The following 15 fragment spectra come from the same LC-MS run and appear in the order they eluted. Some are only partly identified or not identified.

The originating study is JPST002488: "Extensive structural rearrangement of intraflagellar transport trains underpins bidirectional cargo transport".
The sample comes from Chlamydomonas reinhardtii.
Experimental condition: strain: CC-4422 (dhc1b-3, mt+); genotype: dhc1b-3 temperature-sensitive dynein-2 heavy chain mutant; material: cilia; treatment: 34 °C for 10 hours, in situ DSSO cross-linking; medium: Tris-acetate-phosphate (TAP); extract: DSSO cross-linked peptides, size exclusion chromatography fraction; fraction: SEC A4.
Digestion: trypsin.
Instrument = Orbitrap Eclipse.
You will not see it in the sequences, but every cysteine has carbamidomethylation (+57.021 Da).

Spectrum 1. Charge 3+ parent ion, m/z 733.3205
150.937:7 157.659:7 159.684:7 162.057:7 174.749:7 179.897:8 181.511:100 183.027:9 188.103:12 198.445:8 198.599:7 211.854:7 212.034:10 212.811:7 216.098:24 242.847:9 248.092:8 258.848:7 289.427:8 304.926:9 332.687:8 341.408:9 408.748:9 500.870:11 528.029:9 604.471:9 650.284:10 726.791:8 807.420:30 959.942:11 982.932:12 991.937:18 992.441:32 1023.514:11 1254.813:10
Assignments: y18++ 991.937, b2 +QS 216.098, y18-CH4SO++ 959.942, y18-H2O++ 982.932, a2 188.103, y18++ iso1 992.441
Best match: QSGETCM[Oxidation]VKDCPAADLSQGK
How sure: low, 50%
Other possibilities: anything else (low, 50%)

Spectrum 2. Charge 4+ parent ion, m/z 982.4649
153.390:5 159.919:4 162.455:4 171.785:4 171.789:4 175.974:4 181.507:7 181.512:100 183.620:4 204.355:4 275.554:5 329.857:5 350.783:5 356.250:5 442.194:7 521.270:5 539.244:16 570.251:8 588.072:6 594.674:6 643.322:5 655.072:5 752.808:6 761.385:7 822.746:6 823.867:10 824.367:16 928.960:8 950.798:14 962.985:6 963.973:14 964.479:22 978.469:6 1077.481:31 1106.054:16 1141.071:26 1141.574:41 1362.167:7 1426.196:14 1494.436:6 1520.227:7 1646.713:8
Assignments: y10 1077.481, y10++ 539.244, y15 1646.713, y15++ 823.867, b19++ 963.973, b23++ 1141.071, b28+++ 950.798, internal PSEQ 442.194, internal PSEQQ 570.251, y15++ iso1 824.367, b19++ iso1 964.479, b23++ iso1 1141.574
Best match: NQRRPSPTSSMDVAAGSLAPSVAPSEQQPSESTGSQER
How sure: low, 60%
Other possibilities: anything else (low, 40%)

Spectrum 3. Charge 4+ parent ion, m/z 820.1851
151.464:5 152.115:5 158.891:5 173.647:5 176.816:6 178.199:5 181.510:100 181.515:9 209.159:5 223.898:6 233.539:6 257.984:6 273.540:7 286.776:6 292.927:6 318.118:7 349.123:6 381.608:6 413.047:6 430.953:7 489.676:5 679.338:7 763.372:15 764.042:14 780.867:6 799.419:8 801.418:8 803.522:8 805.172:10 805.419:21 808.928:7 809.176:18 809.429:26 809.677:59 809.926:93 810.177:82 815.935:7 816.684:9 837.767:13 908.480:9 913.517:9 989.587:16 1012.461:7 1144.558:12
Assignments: -
Best match: unidentified

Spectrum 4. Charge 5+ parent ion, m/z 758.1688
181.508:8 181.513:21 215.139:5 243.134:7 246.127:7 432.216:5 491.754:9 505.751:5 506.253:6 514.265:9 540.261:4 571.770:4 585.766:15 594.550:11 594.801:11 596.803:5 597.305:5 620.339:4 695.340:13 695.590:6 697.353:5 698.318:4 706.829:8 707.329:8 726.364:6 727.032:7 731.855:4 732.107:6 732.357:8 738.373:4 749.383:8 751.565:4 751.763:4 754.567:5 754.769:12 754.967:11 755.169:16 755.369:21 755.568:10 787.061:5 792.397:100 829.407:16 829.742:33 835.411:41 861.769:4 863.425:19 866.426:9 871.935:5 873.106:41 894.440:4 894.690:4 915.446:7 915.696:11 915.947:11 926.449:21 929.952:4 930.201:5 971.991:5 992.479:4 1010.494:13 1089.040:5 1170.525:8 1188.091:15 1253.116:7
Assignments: -
Best match: unassigned

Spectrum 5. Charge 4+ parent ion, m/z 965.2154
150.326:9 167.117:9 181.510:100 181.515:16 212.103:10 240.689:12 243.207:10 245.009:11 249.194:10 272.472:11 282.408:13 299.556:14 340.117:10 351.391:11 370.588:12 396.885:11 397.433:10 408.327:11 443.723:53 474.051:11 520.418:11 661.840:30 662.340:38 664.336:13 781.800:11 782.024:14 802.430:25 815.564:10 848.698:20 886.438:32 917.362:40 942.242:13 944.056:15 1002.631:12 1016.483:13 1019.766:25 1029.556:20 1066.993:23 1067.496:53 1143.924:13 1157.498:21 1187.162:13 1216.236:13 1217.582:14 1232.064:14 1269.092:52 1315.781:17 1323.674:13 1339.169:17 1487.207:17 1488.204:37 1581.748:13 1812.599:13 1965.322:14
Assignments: y9 886.438, y9++ 443.723, y13++ 661.840, y20++ 1066.993, y23++ +GCL 1232.064, y13++ iso1 662.340, y20++ iso1 1067.496
Best match: VLNGFKGSVTTQYGCLPGWDHSMPPIEPQSDAAAAR
How sure: low, 60%
Other possibilities: anything else (low, 40%)

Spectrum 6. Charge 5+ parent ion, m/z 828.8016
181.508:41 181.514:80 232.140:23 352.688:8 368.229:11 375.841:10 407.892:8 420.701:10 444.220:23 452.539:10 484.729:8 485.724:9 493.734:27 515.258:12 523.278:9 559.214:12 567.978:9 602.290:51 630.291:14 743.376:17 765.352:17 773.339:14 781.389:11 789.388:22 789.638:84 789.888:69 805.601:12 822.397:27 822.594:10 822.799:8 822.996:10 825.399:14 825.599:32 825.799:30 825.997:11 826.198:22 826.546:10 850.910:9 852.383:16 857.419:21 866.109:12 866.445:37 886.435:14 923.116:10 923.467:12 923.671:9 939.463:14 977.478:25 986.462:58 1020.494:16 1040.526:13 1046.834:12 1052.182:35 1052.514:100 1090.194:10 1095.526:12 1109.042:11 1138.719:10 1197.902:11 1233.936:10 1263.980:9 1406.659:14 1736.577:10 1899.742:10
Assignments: -
Best match: none found

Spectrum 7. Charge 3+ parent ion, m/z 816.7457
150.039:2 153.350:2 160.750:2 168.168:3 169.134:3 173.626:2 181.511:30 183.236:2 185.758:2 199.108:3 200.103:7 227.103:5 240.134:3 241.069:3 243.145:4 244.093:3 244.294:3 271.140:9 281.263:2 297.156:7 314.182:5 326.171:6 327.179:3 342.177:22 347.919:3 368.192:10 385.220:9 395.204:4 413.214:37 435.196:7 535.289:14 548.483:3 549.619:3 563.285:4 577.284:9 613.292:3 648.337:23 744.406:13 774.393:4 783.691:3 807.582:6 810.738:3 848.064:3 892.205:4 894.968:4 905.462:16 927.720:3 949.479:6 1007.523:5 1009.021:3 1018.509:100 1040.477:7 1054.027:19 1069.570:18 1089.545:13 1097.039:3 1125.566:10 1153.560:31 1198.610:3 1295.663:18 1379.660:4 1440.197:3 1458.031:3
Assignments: -
Best match: not identified

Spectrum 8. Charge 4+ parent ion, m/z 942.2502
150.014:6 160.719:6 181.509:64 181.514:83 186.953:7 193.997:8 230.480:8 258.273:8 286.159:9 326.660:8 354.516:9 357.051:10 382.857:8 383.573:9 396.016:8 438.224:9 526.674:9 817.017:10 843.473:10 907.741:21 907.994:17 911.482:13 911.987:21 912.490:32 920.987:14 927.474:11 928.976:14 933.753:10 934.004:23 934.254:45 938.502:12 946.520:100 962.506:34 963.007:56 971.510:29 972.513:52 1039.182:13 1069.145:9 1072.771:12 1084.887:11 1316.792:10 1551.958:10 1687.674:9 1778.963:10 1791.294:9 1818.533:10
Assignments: -
Best match: unidentified

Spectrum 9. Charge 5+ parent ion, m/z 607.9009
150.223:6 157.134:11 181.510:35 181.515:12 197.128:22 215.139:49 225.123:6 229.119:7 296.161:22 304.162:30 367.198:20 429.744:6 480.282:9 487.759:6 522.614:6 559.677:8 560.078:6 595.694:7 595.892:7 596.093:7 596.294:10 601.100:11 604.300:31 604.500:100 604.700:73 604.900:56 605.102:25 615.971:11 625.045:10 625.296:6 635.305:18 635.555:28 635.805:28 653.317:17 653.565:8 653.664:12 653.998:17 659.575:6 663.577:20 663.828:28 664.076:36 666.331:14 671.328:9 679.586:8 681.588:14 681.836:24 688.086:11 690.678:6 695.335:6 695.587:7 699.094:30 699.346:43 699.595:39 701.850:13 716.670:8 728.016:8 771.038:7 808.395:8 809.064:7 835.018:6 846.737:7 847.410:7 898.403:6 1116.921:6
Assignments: -
Best match: none found

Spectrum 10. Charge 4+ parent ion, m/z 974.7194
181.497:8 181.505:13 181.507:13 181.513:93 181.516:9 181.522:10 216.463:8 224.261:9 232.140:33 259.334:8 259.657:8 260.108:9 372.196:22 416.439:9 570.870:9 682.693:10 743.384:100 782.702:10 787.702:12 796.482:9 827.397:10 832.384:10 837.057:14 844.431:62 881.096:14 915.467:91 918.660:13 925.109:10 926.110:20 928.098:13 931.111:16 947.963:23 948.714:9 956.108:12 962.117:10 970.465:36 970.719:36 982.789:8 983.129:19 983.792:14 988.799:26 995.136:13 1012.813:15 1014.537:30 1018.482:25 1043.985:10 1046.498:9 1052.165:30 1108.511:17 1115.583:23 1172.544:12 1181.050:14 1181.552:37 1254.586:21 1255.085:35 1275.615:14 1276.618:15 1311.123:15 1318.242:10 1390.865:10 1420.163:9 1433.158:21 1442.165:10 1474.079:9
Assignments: -
Best match: none found

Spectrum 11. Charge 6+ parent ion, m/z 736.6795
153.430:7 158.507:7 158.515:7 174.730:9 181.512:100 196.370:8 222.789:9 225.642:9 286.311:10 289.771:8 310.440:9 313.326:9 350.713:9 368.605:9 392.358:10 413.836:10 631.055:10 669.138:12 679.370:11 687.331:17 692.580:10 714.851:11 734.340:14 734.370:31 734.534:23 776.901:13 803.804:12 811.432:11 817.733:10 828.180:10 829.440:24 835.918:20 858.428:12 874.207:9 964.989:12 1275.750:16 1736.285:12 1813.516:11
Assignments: y15++ 829.440, y18++ +TGL 964.989, b31++ 1736.285
Best match: KDGSWYGSWGVCFTYACWFGATGLAALGHTYANDEALRR
How sure: low, 45%
Other possibilities: anything else (low, 55%)

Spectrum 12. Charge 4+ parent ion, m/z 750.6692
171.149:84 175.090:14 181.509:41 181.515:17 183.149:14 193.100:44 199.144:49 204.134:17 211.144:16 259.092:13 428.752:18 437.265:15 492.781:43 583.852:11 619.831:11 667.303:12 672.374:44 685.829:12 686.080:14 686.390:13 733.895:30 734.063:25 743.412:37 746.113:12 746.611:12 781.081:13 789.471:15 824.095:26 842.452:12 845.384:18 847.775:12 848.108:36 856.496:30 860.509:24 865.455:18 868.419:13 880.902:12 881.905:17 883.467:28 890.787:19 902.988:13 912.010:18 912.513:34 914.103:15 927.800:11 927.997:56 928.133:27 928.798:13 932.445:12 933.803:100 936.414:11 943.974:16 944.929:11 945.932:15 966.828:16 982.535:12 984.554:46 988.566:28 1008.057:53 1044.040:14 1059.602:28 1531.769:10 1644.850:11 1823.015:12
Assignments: y6 743.412, y7 +I 856.496, y7++ 428.752, y8 +Q 984.554, y8++ 492.781
Best match: SAVELRGANKALEQQLHGLQIQLQQAR
How sure: low, 40%
Other possibilities: anything else (low, 60%)

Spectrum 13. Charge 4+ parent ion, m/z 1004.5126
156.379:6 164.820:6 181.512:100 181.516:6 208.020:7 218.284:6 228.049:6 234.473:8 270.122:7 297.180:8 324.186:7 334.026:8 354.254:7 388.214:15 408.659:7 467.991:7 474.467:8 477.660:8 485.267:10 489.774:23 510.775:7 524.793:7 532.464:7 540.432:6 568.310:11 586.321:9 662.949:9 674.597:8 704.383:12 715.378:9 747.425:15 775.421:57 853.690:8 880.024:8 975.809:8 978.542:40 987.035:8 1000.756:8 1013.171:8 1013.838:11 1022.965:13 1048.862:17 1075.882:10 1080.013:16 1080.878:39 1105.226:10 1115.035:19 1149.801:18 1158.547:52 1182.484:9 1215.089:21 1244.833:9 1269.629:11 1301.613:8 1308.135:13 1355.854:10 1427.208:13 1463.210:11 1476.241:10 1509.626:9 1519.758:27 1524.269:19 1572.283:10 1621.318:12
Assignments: -
Best match: unknown

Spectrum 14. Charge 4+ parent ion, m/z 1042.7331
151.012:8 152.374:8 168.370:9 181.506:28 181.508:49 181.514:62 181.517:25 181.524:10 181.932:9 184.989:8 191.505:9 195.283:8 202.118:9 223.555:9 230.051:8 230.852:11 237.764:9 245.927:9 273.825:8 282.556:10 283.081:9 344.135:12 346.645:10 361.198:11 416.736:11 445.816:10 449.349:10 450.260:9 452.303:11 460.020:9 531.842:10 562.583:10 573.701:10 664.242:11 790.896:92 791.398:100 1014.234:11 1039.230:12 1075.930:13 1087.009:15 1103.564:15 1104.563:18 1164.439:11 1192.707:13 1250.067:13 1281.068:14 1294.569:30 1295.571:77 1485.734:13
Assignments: -
Best match: no reliable match

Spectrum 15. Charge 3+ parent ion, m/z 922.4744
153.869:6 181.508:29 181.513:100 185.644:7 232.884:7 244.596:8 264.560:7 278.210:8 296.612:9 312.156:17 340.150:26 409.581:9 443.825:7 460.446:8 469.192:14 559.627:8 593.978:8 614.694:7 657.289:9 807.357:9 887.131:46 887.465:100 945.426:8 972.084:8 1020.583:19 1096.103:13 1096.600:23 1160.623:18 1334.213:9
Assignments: -
Best match: not identified